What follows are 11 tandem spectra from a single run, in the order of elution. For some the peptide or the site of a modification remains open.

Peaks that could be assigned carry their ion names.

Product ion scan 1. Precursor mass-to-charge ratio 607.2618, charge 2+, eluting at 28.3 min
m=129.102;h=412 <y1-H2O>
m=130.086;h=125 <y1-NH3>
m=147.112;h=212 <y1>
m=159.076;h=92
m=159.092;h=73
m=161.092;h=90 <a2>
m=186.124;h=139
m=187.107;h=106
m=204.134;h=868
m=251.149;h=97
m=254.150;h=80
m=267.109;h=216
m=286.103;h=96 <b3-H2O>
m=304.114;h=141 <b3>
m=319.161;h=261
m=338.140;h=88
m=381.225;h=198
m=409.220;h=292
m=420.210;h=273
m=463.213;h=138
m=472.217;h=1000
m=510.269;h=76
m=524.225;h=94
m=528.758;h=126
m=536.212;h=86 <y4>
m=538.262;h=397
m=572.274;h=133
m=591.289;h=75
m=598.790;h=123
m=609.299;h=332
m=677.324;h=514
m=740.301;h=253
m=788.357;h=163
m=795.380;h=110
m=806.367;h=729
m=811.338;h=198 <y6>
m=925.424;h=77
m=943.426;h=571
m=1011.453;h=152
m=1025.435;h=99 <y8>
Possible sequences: {"TSDVFQDC(cam)NK": "fairly confident, 90%"}
Modified residues: carbamidomethylation on C8; Formula: C49H76N14O20S; Source protein: von Willebrand factor (VWF, P04275); Order not fixed by the main ion series: T1-S2, F5-Q6, D7-N9

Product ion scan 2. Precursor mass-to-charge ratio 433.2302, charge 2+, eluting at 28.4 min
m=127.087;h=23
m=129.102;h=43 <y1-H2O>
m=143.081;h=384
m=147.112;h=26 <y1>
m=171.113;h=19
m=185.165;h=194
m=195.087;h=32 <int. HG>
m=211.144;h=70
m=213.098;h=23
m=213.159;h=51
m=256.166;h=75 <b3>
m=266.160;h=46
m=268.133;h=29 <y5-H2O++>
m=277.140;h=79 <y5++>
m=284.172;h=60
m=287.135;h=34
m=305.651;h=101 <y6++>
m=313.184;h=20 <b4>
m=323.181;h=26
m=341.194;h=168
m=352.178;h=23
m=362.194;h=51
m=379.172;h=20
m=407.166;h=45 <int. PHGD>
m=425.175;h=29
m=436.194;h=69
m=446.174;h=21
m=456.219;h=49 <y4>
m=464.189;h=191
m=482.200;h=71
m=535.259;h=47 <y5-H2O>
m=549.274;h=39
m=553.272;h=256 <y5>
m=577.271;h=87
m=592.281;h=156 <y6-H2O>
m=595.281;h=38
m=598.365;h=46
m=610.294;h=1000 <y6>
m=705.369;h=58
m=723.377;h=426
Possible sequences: {"VVGGPHGDK": "fairly confident, 85%", "VGVGPHGDK": "doubtful, 5%"}
Modified residues: none; Formula: C37H60N12O12; Source protein: BTB/POZ domain-containing protein KCTD3 (KCTD3, Q9Y597); Order not fixed by the main ion series: V1-G3, H6-D8

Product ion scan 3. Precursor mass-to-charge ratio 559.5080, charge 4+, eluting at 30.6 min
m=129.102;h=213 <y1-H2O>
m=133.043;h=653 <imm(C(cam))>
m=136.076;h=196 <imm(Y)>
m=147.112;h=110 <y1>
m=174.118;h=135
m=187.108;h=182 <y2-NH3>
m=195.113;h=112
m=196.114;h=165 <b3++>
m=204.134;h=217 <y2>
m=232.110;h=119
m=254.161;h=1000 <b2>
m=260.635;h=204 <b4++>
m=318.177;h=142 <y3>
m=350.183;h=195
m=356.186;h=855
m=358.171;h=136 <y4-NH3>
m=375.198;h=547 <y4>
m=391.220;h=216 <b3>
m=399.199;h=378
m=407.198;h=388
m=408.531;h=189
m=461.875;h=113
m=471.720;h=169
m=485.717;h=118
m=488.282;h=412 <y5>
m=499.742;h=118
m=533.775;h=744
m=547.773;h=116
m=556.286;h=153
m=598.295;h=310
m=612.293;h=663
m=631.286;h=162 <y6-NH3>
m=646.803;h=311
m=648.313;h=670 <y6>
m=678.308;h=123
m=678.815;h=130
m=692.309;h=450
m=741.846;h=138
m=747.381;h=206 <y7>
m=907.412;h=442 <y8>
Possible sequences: {"RPHETGGYMLE(cam)C(cam)VC(cam)LGNGK": "doubtful, 30%", "RPHETGGYM(cam)LEC(cam)VC(cam)LGNGK": "doubtful, 30%", "RPHE(cam)TGGYMLEC(cam)VC(cam)LGNGK": "doubtful, 5%"}

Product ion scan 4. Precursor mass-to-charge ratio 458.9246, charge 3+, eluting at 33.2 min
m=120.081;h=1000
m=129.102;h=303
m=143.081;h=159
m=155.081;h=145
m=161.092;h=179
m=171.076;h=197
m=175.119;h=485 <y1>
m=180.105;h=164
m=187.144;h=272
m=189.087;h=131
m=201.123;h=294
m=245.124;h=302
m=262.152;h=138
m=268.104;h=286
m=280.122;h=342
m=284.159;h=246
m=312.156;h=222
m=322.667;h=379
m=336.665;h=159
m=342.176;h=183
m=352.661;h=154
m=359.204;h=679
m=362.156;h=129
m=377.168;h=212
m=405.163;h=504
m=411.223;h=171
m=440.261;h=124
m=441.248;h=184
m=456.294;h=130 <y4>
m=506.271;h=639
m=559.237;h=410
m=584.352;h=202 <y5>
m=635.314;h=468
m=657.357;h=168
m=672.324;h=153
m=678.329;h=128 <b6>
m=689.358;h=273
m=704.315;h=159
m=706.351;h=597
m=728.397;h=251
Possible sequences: {"HLQGNQLQALPR": "tentative, 60%"}

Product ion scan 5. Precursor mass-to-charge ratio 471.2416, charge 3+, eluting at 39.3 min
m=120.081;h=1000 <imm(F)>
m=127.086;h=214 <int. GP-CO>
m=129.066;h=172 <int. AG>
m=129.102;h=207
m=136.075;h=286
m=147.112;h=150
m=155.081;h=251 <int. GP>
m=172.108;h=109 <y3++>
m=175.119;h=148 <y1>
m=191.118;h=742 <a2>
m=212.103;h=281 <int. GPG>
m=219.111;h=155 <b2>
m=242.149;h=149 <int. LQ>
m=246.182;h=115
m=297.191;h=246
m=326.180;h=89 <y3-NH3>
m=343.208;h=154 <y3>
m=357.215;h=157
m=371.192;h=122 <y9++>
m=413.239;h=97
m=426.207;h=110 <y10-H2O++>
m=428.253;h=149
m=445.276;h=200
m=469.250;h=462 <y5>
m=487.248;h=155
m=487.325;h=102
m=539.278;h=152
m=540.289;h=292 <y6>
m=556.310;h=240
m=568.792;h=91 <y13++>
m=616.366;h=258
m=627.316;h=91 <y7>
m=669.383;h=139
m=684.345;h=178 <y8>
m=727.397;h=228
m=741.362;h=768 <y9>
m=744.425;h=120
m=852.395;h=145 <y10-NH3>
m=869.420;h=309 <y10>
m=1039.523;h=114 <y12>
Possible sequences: {"AFGPGLQGGSAGS(-h2o)PAR": "fairly confident, 90%"}
Modified residues: dehydration on S13; Formula: C61H94N20O19; Source protein: Filamin-A (FLNA, P21333); Order not fixed by the main ion series: A1-F2, G5-L6, G12-S13, P14-A15

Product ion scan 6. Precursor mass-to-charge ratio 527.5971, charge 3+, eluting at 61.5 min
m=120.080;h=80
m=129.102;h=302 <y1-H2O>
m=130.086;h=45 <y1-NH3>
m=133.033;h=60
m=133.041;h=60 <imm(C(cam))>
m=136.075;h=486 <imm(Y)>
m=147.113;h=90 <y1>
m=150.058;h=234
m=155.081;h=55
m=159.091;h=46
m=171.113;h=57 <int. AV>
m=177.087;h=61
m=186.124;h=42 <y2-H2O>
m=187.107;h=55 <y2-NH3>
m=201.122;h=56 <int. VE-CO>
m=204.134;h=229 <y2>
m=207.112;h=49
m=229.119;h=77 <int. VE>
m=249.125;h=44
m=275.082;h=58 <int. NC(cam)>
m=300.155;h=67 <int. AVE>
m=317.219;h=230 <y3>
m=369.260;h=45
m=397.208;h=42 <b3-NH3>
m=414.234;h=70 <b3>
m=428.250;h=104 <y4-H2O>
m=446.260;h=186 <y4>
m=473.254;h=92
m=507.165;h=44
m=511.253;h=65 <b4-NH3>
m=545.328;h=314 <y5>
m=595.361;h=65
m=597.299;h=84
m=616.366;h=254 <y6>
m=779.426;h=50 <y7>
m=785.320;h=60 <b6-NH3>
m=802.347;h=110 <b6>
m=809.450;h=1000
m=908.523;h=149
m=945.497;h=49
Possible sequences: {"(carb)-KIENC(cam)NYAVELGK": "tentative, 45%", "(carb)-KLENC(cam)NYAVELGK": "tentative, 45%"}

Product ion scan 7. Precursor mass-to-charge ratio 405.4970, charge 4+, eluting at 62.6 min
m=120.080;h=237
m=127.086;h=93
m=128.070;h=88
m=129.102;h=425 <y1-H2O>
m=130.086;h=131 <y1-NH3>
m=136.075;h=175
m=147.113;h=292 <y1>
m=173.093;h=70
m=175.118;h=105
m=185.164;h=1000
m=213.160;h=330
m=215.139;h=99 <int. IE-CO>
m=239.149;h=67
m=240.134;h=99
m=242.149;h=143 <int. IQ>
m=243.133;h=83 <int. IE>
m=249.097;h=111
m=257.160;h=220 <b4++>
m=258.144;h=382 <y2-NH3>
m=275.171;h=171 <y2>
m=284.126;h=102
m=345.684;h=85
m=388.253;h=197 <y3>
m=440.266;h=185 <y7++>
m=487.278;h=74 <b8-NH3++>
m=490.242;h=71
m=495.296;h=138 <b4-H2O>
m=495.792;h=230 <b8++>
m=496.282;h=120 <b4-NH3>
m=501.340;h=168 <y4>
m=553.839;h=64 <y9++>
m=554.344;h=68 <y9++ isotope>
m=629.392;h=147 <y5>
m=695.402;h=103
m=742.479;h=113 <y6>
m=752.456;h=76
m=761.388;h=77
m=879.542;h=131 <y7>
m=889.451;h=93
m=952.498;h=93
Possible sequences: {"(carb)-VIEKVQHIQLLQK": "leaning, 80%", "VIEK(carb)VQHIQLLQK": "doubtful, 10%"}
Source protein: Fibrinogen alpha chain (FGA, P02671)

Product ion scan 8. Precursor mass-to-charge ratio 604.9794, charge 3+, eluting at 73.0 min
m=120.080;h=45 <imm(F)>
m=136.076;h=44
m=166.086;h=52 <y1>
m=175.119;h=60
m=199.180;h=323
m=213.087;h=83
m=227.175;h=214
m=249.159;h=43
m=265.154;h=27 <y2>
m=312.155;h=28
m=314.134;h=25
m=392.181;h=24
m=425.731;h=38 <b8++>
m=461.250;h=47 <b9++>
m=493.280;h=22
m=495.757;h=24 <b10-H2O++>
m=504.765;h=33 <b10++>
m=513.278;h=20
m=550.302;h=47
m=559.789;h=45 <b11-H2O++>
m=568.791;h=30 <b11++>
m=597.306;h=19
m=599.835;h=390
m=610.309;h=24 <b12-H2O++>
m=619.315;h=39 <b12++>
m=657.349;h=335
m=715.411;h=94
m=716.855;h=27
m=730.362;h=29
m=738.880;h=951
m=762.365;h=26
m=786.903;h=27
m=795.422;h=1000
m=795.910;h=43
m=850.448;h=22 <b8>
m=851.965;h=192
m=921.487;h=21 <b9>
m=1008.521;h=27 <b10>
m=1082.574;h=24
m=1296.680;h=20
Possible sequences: {"RGIHSAIDASQTPDVVF": "fairly confident, 90%"}
Modified residues: none; Formula: C79H125N23O26; Source protein: Adenylate kinase 2, mitochondrial (AK2, P54819); Order not fixed by the main ion series: R1-D8, P13-V15

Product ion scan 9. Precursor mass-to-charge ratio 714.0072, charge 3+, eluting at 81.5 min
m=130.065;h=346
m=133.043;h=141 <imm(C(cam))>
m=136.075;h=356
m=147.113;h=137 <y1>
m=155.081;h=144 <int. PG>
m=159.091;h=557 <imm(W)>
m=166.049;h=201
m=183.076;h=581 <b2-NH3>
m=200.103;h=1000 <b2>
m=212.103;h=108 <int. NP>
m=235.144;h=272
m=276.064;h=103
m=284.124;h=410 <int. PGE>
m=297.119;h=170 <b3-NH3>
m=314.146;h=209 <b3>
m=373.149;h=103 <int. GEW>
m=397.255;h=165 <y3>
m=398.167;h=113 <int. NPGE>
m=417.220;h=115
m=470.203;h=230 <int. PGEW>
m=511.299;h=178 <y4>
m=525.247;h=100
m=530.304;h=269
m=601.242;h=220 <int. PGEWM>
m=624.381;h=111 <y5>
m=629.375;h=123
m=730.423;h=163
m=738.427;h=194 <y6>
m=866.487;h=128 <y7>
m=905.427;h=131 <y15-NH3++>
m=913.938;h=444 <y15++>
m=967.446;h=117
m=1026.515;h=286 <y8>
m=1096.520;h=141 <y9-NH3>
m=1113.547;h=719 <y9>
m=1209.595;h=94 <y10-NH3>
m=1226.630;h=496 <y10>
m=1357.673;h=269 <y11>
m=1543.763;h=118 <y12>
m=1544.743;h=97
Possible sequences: {"AQNPGEWMLSC(cam)QNLNHLK": "confident, 99%"}
Modified residues: carbamidomethylation on C11; Formula: C91H142N28O28S2; Source protein: Ceruloplasmin (CP, P00450); Order not fixed by the main ion series: A1-Q2, P4-E6, H16-L17

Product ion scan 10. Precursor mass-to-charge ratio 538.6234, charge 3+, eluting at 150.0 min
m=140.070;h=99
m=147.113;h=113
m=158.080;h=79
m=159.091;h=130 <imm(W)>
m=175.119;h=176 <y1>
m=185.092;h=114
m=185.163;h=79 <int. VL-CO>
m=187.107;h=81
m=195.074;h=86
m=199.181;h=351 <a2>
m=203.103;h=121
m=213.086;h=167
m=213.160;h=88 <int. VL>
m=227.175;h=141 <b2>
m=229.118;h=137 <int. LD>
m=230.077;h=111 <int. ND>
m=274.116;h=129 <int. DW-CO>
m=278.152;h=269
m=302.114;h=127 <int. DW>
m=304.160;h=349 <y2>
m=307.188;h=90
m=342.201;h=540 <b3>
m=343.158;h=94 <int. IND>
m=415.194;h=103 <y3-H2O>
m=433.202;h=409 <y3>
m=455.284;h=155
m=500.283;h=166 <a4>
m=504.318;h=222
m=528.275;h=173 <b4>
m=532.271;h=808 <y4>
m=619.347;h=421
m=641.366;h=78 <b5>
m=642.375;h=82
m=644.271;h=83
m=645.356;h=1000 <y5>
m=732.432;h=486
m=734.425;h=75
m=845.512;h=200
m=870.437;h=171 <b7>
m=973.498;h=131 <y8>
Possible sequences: {"LLDWINDVLVEER": "confident, 99%"}
Modified residues: none; Formula: C73H116N18O23; Source protein: Beta-parvin (PARVB, Q9HBI1); Order not fixed by the main ion series: N6-D7

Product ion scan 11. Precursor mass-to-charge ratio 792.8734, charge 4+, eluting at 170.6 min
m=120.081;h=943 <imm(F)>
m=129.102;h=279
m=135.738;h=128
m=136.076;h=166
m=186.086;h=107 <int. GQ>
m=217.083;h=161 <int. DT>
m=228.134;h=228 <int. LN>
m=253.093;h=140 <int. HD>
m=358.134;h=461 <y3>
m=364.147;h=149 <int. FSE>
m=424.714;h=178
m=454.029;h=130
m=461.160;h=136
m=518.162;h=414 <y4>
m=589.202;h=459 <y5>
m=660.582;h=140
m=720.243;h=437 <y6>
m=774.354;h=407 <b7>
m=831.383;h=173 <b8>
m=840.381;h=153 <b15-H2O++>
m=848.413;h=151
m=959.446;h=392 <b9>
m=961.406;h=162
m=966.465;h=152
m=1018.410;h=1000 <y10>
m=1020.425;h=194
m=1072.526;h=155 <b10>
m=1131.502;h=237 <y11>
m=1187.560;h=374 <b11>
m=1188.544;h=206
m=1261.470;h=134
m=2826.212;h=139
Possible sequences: {"KLDTNSDGQLDFSEFLNLIGGLAMAC(cam)HDS": "fairly confident, 90%"}
Modified residues: carbamidomethylation on C26; Formula: C135H210N36O48S2; Source protein: Protein S100-A11 (S100A11, P31949); Order not fixed by the main ion series: K1-D7, F12-L18, G20-A23, H27-S29

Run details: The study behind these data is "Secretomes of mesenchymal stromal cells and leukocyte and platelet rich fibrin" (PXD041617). The sample comes from Homo sapiens. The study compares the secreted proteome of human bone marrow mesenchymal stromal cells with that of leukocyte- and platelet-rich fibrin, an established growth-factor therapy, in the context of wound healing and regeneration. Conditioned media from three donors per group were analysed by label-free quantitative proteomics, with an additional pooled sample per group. Experimental condition: material: L-PRF conditioned medium; extract: conditioned medium, 3 kDa ultrafiltration. Proteins were cut into peptides with trypsin. How were the spectra acquired? On LTQ Orbitrap Elite, using HCD.